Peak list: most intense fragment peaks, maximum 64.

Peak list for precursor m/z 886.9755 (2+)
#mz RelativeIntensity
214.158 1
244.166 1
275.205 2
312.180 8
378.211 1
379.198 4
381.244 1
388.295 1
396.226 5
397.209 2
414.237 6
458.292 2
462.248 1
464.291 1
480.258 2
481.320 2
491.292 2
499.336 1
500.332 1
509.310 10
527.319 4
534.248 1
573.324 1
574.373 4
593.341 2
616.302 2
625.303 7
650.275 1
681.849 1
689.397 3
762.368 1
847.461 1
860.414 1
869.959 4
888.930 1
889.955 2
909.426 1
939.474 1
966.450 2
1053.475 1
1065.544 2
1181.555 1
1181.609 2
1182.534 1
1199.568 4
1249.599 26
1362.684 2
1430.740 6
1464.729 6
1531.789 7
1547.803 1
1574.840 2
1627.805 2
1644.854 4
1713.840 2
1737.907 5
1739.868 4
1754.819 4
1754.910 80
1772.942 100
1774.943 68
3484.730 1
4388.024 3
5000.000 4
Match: QLTHLNTFEDWLKK
Confidence: good
Monoisotopic mass: 1771.9257 Da
Error: +6.0 ppm
Measured neutral mass: 1771.936 Da
Stretches of unproven order: N6-E9
Fragment annotation:
m/z 214.158: a2
m/z 275.205: y2
m/z 388.295: y3
m/z 462.248: b4-18
m/z 480.258: b4
m/z 574.373: y4
m/z 593.341: b5
m/z 689.397: y5
m/z 1181.555: b10-18
m/z 1182.534: b10-17
m/z 1199.568: b10
m/z 1430.740: y11
m/z 1531.789: y12
m/z 1644.854: y13
m/z 1772.942: parent

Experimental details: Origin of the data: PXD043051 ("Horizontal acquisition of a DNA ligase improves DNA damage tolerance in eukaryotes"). Sampled organism(s): Adineta vaga. Sample conditions: material: whole animal soluble protein extract. enzyme=trypsin. For these measurements the instrument was timsTOF Pro.